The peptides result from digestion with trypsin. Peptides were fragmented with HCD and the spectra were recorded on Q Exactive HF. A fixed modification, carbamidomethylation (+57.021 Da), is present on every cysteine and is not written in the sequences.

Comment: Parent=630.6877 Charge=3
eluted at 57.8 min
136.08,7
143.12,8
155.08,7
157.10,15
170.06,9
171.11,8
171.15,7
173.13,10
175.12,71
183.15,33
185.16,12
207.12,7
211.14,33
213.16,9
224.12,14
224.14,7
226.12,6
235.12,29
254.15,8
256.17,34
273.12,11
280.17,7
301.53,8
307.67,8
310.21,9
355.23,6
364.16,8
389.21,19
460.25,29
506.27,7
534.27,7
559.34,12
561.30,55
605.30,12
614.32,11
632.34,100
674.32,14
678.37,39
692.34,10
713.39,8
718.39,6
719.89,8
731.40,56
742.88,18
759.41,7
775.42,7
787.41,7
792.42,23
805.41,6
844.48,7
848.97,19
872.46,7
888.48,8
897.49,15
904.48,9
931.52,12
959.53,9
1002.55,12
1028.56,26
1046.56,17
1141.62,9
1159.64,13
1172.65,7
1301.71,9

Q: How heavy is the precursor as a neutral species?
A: 1889.041 Da, i.e. (m/z − 1.00728) × 3.

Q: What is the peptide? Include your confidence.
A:
1. GVVVPHEGIASLVATAVDR [firm, 99%]

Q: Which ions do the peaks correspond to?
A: internal GI-CO = 143.12; b2+ = 157.10; internal GI = 171.11; y1+ = 175.12; internal LV-CO = 185.16; internal PH-CO = 207.12; internal LV = 213.16; internal PH = 235.12; b3+ = 256.17; y2-NH3+ = 273.12; y6-H2O++ = 307.67; b4+ = 355.23; internal PHE = 364.16; y3+ = 389.21; y4+ = 460.25; internal PHEGI = 534.27; y5+ = 561.30; internal PHEGIA = 605.30; y6-H2O+ = 614.32; y6+ = 632.34; y7-H2O+ = 713.39; b7+ = 718.39; y14++ = 719.89; y7+ = 731.40; y15-H2O++ = 759.41; b8+ = 775.42; y8+ = 844.48; b9+ = 888.48; y9+ = 931.52; b10+ = 959.53; y10+ = 1002.55; b11-H2O+ = 1028.56; b11+ = 1046.56; b12-H2O+ = 1141.62; b12+ = 1159.64; y12+ = 1172.65; y13+ = 1301.71

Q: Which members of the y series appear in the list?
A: y1, y3, y4, y5, y6, y7, y8, y9, y10, y12, y13 and y14.

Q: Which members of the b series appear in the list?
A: b2, b3, b4, b7, b8, b9, b10, b11 and b12.

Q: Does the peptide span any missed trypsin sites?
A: Zero missed sites.

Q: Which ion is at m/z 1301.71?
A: That's y13+ at m/z 1301.71, in other words the last 13 residues (EGIASLVATAVDR), charge 1+.